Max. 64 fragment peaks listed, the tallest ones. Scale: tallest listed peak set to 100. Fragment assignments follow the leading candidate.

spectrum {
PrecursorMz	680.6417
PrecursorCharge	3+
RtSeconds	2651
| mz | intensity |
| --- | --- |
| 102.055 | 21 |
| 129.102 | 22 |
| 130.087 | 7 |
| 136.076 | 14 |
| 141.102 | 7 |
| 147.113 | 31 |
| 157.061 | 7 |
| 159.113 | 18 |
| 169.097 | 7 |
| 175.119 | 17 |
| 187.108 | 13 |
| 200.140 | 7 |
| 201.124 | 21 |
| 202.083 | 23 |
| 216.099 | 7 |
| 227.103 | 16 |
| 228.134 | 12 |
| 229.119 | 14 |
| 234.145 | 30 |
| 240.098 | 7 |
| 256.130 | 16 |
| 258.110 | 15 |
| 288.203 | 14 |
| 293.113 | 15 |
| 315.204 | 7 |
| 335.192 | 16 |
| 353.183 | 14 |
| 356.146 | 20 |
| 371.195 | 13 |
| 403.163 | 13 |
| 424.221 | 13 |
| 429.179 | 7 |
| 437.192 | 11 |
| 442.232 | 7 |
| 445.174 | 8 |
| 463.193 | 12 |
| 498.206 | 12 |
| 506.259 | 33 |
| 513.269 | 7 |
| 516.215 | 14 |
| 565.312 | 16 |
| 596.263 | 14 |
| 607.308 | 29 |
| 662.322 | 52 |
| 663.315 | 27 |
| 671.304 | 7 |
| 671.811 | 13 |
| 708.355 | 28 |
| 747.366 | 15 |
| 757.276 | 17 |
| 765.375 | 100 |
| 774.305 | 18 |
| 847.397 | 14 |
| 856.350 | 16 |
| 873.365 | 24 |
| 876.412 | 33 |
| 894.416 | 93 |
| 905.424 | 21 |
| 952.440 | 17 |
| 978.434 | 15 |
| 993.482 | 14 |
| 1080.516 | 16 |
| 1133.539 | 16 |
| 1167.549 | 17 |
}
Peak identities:
147.113: y1
234.145: y2
335.192: y3
506.259: y5
607.308: y6
708.355: y7
765.375: y8
894.416: y9
993.482: y10
1080.516: y11
1167.549: y12
202.083: b2
445.174: b4
774.305: b7
873.365: b8
129.102: y1-H2O
130.087: y1-NH3
747.366: y8-H2O
876.412: y9-H2O
757.276: b7-NH3
856.350: b8-NH3
159.113: internal-VS-CO
169.097: internal-VS-H2O
187.108: internal-VS
201.124: internal-VE-CO
216.099: internal-NT
229.119: internal-VE
102.055: imm E
Shortlist:
1) SNENNTNVSSVEGTTGNTSK (0.99)
Modifications: none | Elemental formula: C78H130N26O38 | Theoretical neutral mass: 2038.9039 Da | Protein match: PHD finger protein 3 (PHF3, A0A8V0X5R8) | Position in protein: 1656-1675 | Taxon: Gallus gallus | Observed mass: 2038.903 Da | Order not fixed by the main ion series: S1-N2, E3-N4, N5-N7, G16-N17

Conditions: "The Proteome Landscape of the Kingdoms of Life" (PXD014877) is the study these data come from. Recorded for this sample: organism: Gallus gallus; fraction: high-pH fraction 7. Proteolytic enzyme: trypsin. Data were collected with HCD fragmentation on Q Exactive.